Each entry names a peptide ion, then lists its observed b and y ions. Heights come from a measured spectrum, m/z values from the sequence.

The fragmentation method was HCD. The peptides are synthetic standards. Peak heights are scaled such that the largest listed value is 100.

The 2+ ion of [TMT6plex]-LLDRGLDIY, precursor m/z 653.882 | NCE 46
[182.081,14] <y1>
[295.165,6] <y2>
[343.254,67] <b1>
[364.237,20] <b4^2>
[392.748,13] <b5^2>
[426.217,7] <y7^2>
[449.290,11] <b6^2>
[456.338,49] <b2>
[506.803,87] <b7^2>
[571.365,100] <b3>
[736.399,35] <y6>
[784.488,14] <b5>
[851.426,5] <y7>
[964.510,11] <y8>
[1012.599,8] <b7>

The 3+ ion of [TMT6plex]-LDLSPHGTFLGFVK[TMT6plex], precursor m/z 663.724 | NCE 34
[376.276,73] <y1>
[446.758,41] <b6^2>
[458.281,16] <b2>
[475.269,48] <b7^2>
[475.344,30] <y2>
[525.793,59] <b8^2>
[571.365,11] <b3>
[599.327,41] <b9^2>
[622.413,16] <y3>
[655.869,27] <b10^2>
[658.397,59] <b4>
[666.387,9] <y10^2>
[679.434,100] <y4>
[684.380,16] <b11^2>
[792.518,41] <y5>
[939.586,25] <y6>
[1040.634,9] <y7>
[1097.656,25] <y8>

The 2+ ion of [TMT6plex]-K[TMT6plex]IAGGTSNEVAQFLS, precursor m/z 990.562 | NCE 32
[219.134,3] <y2>
[366.202,3] <y3>
[494.261,1] <y4>
[537.340,4] <b7^2>
[587.428,10] <b1>
[594.361,16] <b8^2>
[658.882,100] <b9^2>
[700.512,5] <b2>
[708.417,62] <b10^2>
[743.935,51] <b11^2>
[771.549,5] <b3>
[807.964,44] <b12^2>
[828.571,2] <b4>
[881.499,9] <b13^2>
[885.592,2] <b5>
[938.041,2] <b14^2>
[986.640,2] <b6>
[1073.672,1] <b7>
[1187.715,2] <b8>
[1316.757,4] <b9>
[1415.826,2] <b10>
[1486.863,2] <b11>

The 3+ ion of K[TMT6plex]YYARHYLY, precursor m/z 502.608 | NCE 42
[182.081,22] <y1>
[295.165,3] <y2>
[456.269,100] <b5^2>
[521.328,38] <b2>
[524.798,30] <b6^2>
[606.330,7] <b7^2>
[684.392,22] <b3>
[755.429,26] <b4>
[822.426,8] <y6>
[911.530,10] <b5>
[985.489,4] <y7>

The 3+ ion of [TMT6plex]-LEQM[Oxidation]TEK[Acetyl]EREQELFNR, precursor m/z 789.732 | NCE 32
[175.119,100] <y1>
[289.162,25] <y2>
[343.254,41] <b1>
[436.230,26] <y3>
[472.297,57] <b2>
[546.283,28] <y8^2>
[549.314,60] <y4>
[600.355,45] <b3>
[610.805,11] <y9^2>
[678.357,26] <y5>
[695.857,88] <y10^2>
[760.379,91] <y11^2>
[781.390,12] <b10^2>
[806.416,40] <y6>
[810.902,28] <y12^2>
[845.419,11] <b11^2>
[909.941,40] <b12^2>
[935.458,36] <y7>
[966.483,21] <b13^2>
[977.481,15] <b6>
[1040.017,17] <b14^2>
[1091.559,9] <y8>
[1097.038,19] <b15^2>

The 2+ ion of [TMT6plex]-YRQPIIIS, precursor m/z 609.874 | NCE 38
[106.050,2] <y1>
[219.134,13] <y2>
[332.218,1] <y3>
[387.727,18] <b4^2>
[393.234,2] <b1>
[444.269,89] <b5^2>
[500.811,100] <b6^2>
[542.355,1] <y5>
[549.335,10] <b2>
[557.353,33] <b7^2>
[677.393,3] <b3>
[774.446,2] <b4>
[887.530,18] <b5>
[1000.614,20] <b6>

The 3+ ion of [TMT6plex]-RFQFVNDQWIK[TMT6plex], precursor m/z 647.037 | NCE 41
[193.639,5] <b1^2>
[267.173,3] <b2^2>
[331.203,15] <b3^2>
[376.276,100] <y1>
[386.271,9] <b1>
[404.737,15] <b4^2>
[454.271,10] <b5^2>
[489.360,73] <y2>
[511.293,17] <b6^2>
[533.340,14] <b2>
[568.806,80] <b7^2>
[632.835,16] <b8^2>
[661.398,8] <b3>
[675.439,30] <y3>
[703.885,3] <y9^2>
[725.875,3] <b9^2>
[803.498,10] <y4>
[808.467,10] <b4>
[907.535,6] <b5>
[918.525,5] <y5>
[1021.578,7] <b6>
[1032.568,6] <y6>
[1136.605,42] <b7>
[1264.664,10] <b8>
[1406.763,2] <y9>
[1553.831,1] <y10>

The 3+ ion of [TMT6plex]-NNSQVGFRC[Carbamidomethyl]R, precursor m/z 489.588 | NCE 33
[175.119,36] <y1>
[319.663,13] <y4^2>
[335.150,22] <y2>
[344.213,22] <b1>
[348.174,13] <y5^2>
[397.708,15] <y6^2>
[458.256,84] <b2>
[461.737,4] <y7^2>
[505.253,15] <y8^2>
[545.288,64] <b3>
[566.807,25] <b8^2>
[638.319,11] <y4>
[646.822,35] <b9^2>
[673.347,100] <b4>
[695.341,15] <y5>
[772.415,9] <b5>
[794.409,7] <y6>
[829.437,5] <b6>

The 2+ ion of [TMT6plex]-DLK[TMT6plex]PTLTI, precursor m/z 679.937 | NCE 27
[233.150,5] <y2>
[345.197,26] <b1>
[456.800,2] <b4^2>
[458.281,7] <b2>
[507.323,19] <b5^2>
[544.334,15] <y5>
[563.865,100] <b6^2>
[614.389,97] <b7^2>
[815.539,12] <b3>
[901.592,4] <y6>
[1014.676,9] <y7>
[1126.724,2] <b6>

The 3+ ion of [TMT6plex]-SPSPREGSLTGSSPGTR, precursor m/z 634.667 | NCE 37
[175.119,100] <y1>
[215.624,3] <y4^2>
[259.140,10] <y5^2>
[276.167,5] <y2>
[317.202,54] <b1>
[333.188,4] <y3>
[377.724,16] <b5^2>
[430.241,46] <y4>
[442.245,4] <b6^2>
[470.756,5] <b7^2>
[501.287,78] <b3>
[514.272,13] <b8^2>
[517.273,14] <y5>
[570.814,9] <b9^2>
[598.340,3] <b4>
[604.305,13] <y6>
[621.338,6] <b10^2>
[649.849,13] <b11^2>
[661.326,45] <y7>
[693.365,23] <b12^2>
[701.358,13] <y14^2>
[736.881,15] <b13^2>
[744.874,3] <y15^2>
[762.374,53] <y8>
[785.407,6] <b14^2>
[793.400,22] <y16^2>
[813.918,6] <b15^2>
[864.442,13] <b16^2>
[875.458,19] <y9>
[962.490,12] <y10>
[1019.512,30] <y11>
[1148.554,22] <y12>
[1385.722,8] <b12>
[1472.754,5] <b13>

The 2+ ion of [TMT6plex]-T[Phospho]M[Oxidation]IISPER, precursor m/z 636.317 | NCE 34
[175.119,100] <y1>
[401.214,34] <y3>
[411.184,48] <b1>
[488.246,61] <y4>
[558.220,6] <b2>
[601.330,43] <y5>
[671.304,16] <b3>
[714.414,23] <y6>
[784.388,18] <b4>
[861.450,19] <y7>
[871.420,5] <b5>
[1097.515,5] <b7>

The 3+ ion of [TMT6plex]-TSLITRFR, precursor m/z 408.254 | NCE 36
[175.119,39] <y1>
[239.648,3] <y3^2>
[290.172,5] <y4^2>
[322.187,22] <y2>
[331.218,16] <b1>
[346.714,5] <y5^2>
[403.256,6] <y6^2>
[418.250,100] <b2>
[446.772,18] <y7^2>
[451.287,11] <b6^2>
[478.288,3] <y3>
[531.334,80] <b3>
[579.336,10] <y4>
[644.418,12] <b4>
[692.420,6] <y5>
[745.466,5] <b5>
[805.504,2] <y6>
[892.536,5] <y7>

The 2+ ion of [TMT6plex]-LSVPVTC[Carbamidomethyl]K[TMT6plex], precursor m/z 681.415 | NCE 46
[343.254,60] <b1>
[376.276,19] <y1>
[430.286,100] <b2>
[529.355,24] <b3>
[536.306,19] <y2>
[626.407,4] <b4>
[637.354,24] <y3>
[725.476,2] <b5>
[736.422,6] <y4>
[833.475,25] <y5>